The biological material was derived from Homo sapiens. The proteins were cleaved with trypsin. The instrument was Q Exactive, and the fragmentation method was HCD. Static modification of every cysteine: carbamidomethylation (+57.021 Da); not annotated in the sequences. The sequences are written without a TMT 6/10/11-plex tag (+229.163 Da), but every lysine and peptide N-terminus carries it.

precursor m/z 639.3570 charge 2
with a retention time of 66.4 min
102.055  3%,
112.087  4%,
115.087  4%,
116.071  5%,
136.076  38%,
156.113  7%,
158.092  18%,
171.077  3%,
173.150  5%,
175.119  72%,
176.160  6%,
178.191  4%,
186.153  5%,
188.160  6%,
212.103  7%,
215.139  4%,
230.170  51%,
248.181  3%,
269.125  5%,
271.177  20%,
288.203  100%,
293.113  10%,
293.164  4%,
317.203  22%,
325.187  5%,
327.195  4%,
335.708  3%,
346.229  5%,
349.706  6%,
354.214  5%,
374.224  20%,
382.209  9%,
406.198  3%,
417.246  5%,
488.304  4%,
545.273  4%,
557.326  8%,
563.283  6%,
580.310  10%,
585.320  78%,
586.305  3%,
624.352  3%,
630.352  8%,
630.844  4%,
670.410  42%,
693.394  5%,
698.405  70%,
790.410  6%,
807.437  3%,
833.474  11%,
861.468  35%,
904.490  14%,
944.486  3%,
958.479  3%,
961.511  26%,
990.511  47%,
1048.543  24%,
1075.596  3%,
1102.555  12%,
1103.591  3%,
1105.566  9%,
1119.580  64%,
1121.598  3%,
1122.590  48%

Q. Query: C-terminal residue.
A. Arginine (R).

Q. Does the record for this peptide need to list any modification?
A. Modifications to report: none.

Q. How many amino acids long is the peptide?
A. It has 9 residues.

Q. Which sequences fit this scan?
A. SGPNIYELR [99%]

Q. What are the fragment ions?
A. 175.119 [y1]; 288.203 [y2]; 417.246 [y3]; 580.310 [y4]; 693.394 [y5]; 807.437 [y6]; 904.490 [y7]; 961.511 [y8]; 317.203 [b1]; 374.224 [b2]; 585.320 [b4]; 698.405 [b5]; 861.468 [b6]; 990.511 [b7]; 1103.591 [b8]; 158.092 [y1-NH3]; 271.177 [y2-NH3]; 563.283 [y4-NH3]; 790.410 [y6-NH3]; 944.486 [y8-NH3]; 346.229 [a2]; 557.326 [a4]; 670.410 [a5]; 833.474 [a6]; 1075.596 [a8]; 630.352 [parent-H2O++]; 630.844 [parent-NH3++]; 212.103 [int. PN]; 269.125 [int. GPN]; 293.113 [int. YE]; 325.187 [int. PNI]; 382.209 [int. GPNI]; 406.198 [int. IYE]; 102.055 [Imm-E]; 112.087 [Imm-R-NH3]; 136.076 [Imm-Y]; 230.170 [cleaved tag]

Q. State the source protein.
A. Protein NipSnap homolog 2 (NIPSNAP2, O75323), residues 182 to 190.

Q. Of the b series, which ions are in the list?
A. b1, b2, b4, b5, b6, b7 and b8.

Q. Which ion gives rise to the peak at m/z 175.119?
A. The peak at m/z 175.119 is assigned to y1, which represents the last residue (R), charge 1+.

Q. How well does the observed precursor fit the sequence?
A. +1.3 ppm, based on a calculated m/z of 639.3562.